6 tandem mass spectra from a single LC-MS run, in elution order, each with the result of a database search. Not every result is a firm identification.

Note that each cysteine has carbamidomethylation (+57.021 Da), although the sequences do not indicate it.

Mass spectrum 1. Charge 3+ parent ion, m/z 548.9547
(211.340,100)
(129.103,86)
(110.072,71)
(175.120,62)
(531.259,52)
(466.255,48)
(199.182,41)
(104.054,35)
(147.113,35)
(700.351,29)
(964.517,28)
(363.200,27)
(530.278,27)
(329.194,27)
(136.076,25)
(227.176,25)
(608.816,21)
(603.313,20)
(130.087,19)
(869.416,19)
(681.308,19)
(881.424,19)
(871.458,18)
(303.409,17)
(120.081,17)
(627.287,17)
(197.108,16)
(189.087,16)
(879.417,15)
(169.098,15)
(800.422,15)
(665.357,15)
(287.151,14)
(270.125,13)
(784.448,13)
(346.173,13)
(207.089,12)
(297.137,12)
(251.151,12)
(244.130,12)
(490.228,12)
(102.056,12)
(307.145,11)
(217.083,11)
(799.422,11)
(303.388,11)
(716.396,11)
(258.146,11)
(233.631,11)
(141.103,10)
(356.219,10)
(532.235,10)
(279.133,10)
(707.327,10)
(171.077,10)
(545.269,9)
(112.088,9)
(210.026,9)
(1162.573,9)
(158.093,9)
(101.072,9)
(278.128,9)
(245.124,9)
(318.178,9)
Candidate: QWLKDQELHHGPR isolated at M+1 [99%]
Matched intensity: 26%
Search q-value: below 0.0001
Measured neutral mass: 1643.842 Da (M+1 peak)
Labelled peaks: 175.120 y1; 329.194 y3; 466.255 y4; 233.631 y4²⁺; 603.313 y5; 716.396 y6; 608.816 y10²⁺; 665.357 y11²⁺; 158.093 y1-NH3; 297.137 b2-H2O; 101.072 a1; 287.151 a2; 102.056 Imm-E; 110.072 Imm-H; 112.088 Imm-R-NH3

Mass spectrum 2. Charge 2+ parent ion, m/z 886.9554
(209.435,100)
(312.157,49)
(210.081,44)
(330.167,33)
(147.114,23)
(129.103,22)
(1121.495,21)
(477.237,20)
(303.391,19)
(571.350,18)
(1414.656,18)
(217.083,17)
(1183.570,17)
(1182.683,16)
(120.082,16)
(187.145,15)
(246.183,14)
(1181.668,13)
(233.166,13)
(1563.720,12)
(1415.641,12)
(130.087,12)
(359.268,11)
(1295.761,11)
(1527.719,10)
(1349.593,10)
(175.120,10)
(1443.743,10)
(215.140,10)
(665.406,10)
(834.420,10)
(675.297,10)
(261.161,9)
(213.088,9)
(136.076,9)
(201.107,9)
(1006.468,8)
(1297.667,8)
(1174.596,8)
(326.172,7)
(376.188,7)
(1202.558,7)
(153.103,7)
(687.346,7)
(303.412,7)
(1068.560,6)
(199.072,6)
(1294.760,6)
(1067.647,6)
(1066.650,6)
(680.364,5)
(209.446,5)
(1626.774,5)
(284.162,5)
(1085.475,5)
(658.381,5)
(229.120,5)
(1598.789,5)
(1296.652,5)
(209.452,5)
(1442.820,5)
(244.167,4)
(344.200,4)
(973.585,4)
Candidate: DTIFIDSSTISPDLVK + a sodium ion in place of a proton (+21.982 Da) (site open) [90%]
Organism: Drosophila melanogaster
Measured neutral mass: 1771.896 Da
Labelled peaks: 147.114 y1; 246.183 y2; 359.268 y3; 571.350 y5; 658.381 y6; 1443.743 y13; 217.083 b2; 330.167 b3; 477.237 b4; 1202.558 b11; 1414.656 b13; 1527.719 b14; 129.103 y1-H2O; 130.087 y1-NH3; 199.072 b2-H2O; 312.157 b3-H2O; 326.172 int. PDL; 120.082 Imm-F

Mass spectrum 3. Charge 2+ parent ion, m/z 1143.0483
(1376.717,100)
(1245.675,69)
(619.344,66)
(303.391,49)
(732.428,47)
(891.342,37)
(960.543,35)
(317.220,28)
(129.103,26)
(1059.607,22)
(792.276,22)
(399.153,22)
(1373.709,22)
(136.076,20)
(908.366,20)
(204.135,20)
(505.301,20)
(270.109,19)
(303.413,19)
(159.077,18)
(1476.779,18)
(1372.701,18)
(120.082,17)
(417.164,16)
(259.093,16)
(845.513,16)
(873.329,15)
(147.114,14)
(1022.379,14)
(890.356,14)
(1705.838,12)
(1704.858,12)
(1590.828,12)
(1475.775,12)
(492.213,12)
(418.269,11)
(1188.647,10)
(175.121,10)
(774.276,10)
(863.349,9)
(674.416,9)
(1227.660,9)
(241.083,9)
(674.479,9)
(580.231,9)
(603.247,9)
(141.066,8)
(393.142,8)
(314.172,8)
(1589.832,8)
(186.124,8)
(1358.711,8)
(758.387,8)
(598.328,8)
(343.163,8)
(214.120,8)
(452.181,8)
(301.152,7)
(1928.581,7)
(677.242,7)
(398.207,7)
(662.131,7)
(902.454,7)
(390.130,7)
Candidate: GTEEYDNVMGEVDIINSTLGK isolated at M+1 [99%]
Matched intensity: 75%
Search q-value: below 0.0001
Organism: Drosophila melanogaster
Measured neutral mass: 2284.082 Da (M+1 peak)
Labelled peaks: 147.114 y1; 204.135 y2; 317.220 y3; 418.269 y4; 505.301 y5; 619.344 y6; 732.428 y7; 845.513 y8; 960.543 y9; 1059.607 y10; 1188.647 y11; 1245.675 y12; 1376.717 y13; 1475.775 y14; 1589.832 y15; 1704.858 y16; 159.077 b2; 417.164 b4; 580.231 b5; 908.366 b8; 129.103 y1-H2O; 186.124 y2-H2O; 1227.660 y12-H2O; 1358.711 y13-H2O; 141.066 b2-H2O; 270.109 b3-H2O; 399.153 b4-H2O; 677.242 b6-H2O; 792.276 b7-NH3; 890.356 b8-H2O; 891.342 b8-NH3; 1022.379 b9-NH3; 214.120 int. NV; 241.083 int. EE-H2O; 259.093 int. EE; 393.142 int. YDN; 492.213 int. YDNV; 136.076 Imm-Y; 1476.779 y14 isotope; 1590.828 y15 isotope

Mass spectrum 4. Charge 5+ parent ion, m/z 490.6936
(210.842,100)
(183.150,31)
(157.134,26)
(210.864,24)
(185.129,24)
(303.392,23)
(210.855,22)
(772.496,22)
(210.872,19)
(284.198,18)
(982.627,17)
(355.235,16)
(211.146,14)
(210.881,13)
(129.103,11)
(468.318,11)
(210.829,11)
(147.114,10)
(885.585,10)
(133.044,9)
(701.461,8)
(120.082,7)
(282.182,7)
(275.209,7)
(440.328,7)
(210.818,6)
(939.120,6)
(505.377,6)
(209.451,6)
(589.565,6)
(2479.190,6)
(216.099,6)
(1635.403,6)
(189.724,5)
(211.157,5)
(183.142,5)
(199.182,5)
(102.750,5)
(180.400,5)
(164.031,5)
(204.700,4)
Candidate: ALVAIITNPVNTCVPIAAEILKK isolated at M+1 [85%]
Matched intensity: 37%
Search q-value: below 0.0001
Organism: Drosophila melanogaster
Measured neutral mass: 2448.432 Da (M+1 peak)
Labelled peaks: 147.114 y1; 275.209 y2; 701.461 y6; 772.496 y7; 885.585 y8; 982.627 y9; 185.129 b2; 284.198 b3; 355.235 b4; 468.318 b5; 129.103 y1-H2O; 157.134 a2; 440.328 a5; 282.182 int. PIA; 133.044 Imm-C(cam)

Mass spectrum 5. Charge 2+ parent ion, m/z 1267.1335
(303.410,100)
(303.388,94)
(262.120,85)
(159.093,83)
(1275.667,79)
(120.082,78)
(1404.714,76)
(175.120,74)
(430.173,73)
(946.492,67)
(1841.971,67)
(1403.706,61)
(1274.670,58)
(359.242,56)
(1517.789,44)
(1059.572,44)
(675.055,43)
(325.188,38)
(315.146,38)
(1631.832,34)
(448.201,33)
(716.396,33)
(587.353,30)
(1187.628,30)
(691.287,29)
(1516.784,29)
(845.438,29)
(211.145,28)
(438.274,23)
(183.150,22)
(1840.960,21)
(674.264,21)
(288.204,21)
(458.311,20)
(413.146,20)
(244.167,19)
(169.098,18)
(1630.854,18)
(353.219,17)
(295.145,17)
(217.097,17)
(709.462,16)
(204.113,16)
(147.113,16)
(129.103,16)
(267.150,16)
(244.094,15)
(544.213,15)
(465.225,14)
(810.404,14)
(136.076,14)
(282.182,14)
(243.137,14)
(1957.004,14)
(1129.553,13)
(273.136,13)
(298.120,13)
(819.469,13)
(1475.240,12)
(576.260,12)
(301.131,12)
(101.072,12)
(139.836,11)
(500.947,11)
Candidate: FNWQDPLNLESQLTEEEVAIR isolated at M+2 [60%]; alternatively FNWQDPLN[Deamidated]LESQLTEEEVAIR isolated at M+1 [35%]
Organism: Drosophila melanogaster
Measured neutral mass: 2532.252 Da (M+2 peak)
Labelled peaks (first sequence): 175.120 y1; 288.204 y2; 359.242 y3; 458.311 y4; 587.353 y5; 716.396 y6; 845.438 y7; 946.492 y8; 1059.572 y9; 1187.628 y10; 1274.670 y11; 1403.706 y12; 1516.784 y13; 1630.854 y14; 1840.960 y16; 262.120 b2; 448.201 b3; 576.260 b4; 691.287 b5; 674.264 b5-NH3; 183.150 int. PL-CO; 211.145 int. PL; 243.137 int. LE; 244.094 int. QD; 273.136 int. NW-CO; 301.131 int. NW; 315.146 int. WQ; 325.188 int. PLN; 430.173 int. WQD; 438.274 int. PLNL; 101.072 Imm-Q; 120.082 Imm-F; 159.093 Imm-W; 1275.667 y11 isotope; 1404.714 y12 isotope; 1517.789 y13 isotope; 1841.971 y16 isotope

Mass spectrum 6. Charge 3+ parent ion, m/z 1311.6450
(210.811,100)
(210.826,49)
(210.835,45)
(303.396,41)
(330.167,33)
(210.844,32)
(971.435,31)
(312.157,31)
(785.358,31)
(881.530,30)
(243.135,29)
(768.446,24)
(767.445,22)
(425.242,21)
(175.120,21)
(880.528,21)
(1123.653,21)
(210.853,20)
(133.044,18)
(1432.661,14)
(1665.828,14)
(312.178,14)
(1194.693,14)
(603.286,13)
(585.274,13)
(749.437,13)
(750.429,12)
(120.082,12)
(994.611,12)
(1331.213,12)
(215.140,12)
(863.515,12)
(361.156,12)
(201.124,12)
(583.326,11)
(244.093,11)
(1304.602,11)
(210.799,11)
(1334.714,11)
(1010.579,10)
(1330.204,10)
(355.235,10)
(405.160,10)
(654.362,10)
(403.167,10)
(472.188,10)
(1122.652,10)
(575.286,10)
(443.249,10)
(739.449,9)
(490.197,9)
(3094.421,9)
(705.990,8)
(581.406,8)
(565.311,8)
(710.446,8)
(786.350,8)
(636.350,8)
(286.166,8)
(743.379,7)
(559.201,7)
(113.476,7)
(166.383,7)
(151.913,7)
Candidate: LESLCPFPIQELQAQLAQYGN[Deamidated]VQSFVWSQEEHR [35%]; alternatively LESLCPFPIQELQAQ[Deamidated]LAQYGNVQSFVWSQEEHR [10%]; alternatively LESLCPFPIQ[Deamidated]ELQAQLAQYGNVQSFVWSQEEHR [10%]; alternatively LESLCPFPIQELQ[Deamidated]AQLAQYGNVQSFVWSQEEHR [10%]
Measured neutral mass: 3931.913 Da
Labelled peaks (first sequence): 175.120 y1; 312.178 y2; 785.358 y6; 971.435 y7; 1304.602 y10; 1432.661 y11; 1665.828 y28²⁺; 243.135 b2; 330.167 b3; 443.249 b4; 603.286 b5; 312.157 b3-H2O; 425.242 b4-H2O; 585.274 b5-H2O; 215.140 a2; 575.286 a5; 361.156 int. SLC; 405.160 int. CPF; 490.197 int. ESLC; 583.326 int. PFPIQ; 120.082 Imm-F; 133.044 Imm-C(cam)

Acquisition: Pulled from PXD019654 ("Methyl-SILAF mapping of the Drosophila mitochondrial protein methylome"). Sample source (organism): Drosophila melanogaster. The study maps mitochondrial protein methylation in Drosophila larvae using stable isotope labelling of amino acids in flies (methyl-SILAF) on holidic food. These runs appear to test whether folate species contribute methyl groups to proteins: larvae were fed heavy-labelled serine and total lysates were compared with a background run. Enzymatic digestion was performed using trypsin. The method of fragmentation was HCD.